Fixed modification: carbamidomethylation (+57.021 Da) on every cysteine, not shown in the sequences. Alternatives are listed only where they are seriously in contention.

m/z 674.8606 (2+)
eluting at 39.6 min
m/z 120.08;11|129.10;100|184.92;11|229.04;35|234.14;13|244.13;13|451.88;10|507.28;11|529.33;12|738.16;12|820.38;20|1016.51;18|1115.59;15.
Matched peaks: {"b7": 820.38, "b9": 1016.51, "b10": 1115.59, "y2": 234.14, "y5": 529.33}
Ranking:
1. KQSLTM[Oxidation]DPVVKS (fairly confident)
Modifications: oxidation on M6; Calculated monoisotopic mass: 1347.7068 Da; Precursor mass error: -0.1 ppm; Cleavages seen: 3 of 11; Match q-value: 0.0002; Species: Homo sapiens; Observed mass: 1347.707 Da; Stretches of unproven order: K1-D7, P8-V9, K11-S12

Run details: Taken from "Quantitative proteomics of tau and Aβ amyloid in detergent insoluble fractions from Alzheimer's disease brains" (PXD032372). Organism: Homo sapiens. Sample conditions: material: frontal cortex; clinical group: Alzheimer's disease. The protease used was Lys-N. Instrument used: Orbitrap Eclipse. Fragmentation used: HCD.